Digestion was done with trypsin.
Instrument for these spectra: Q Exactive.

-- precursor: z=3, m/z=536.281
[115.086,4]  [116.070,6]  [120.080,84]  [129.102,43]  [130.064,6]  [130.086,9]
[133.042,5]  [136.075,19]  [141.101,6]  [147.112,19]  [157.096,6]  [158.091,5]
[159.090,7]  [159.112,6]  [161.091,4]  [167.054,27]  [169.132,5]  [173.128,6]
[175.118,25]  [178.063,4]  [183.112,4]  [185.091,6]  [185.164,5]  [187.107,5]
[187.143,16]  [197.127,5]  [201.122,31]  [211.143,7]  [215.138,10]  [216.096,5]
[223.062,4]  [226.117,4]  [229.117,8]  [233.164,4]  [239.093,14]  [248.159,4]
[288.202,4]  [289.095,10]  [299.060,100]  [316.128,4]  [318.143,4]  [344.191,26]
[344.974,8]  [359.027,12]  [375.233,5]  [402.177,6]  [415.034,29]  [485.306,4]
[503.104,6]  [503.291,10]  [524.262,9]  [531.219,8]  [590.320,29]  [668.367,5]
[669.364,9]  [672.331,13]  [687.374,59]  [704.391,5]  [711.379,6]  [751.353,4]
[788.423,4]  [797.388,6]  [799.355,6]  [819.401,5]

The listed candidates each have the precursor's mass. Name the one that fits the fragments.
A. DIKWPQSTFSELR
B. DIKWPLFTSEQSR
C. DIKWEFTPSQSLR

Answer: C

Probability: 0.99
Peak assignments: [(175.118, "y1"), (288.202, "y2"), (375.233, "y3"), (503.291, "y4"), (590.320, "y5"), (687.374, "y6"), (344.191, "y6++"), (788.423, "y7"), (229.117, "b2"), (672.331, "b5"), (819.401, "b6"), (158.091, "y1-NH3"), (669.364, "y6-H2O"), (201.122, "a2"), (157.096, "int. PS-CO"), (185.091, "int. PS"), (216.096, "int. SQ"), (316.128, "int. WE"), (120.080, "imm F"), (159.090, "imm W")]